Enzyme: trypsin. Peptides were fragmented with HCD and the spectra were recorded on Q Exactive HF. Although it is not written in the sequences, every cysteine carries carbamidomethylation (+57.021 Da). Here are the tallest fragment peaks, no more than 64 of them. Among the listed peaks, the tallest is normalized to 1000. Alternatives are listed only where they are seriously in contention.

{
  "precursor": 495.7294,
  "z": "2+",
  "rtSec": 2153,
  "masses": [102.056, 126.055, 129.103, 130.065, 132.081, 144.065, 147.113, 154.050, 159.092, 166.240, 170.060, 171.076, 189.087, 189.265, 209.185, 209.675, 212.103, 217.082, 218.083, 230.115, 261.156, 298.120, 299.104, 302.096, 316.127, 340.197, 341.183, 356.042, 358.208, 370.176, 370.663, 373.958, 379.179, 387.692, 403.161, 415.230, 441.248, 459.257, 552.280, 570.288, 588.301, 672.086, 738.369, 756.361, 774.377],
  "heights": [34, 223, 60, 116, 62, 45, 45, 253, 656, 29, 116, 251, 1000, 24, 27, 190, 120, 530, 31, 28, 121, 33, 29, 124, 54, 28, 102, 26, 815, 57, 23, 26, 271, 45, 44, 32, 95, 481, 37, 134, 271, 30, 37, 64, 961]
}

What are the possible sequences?
SEWETPNK (prob. 99%)

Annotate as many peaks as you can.
imm(E)	102.056
y(1)-H2O	129.103
y(1)	147.113
imm(W)	159.092
a(2)	189.087
internal PN	212.103
b(2)	217.082
y(2)	261.156
internal EW-H2O	298.120
internal EW	316.127
y(3)-H2O	340.197
y(3)-NH3	341.183
y(3)	358.208
y(6)-NH3^2+	379.179
y(6)^2+	387.692
b(3)	403.161
y(4)-H2O	441.248
y(4)	459.257
y(5)-H2O	570.288
y(5)	588.301
y(6)-H2O	756.361
y(6)	774.377

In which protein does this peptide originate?
D-alanyl carrier protein (dltC, A0A3Q8C952, Liquorilactobacillus hordei), residues 60 to 67.

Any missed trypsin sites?
No missed cleavages.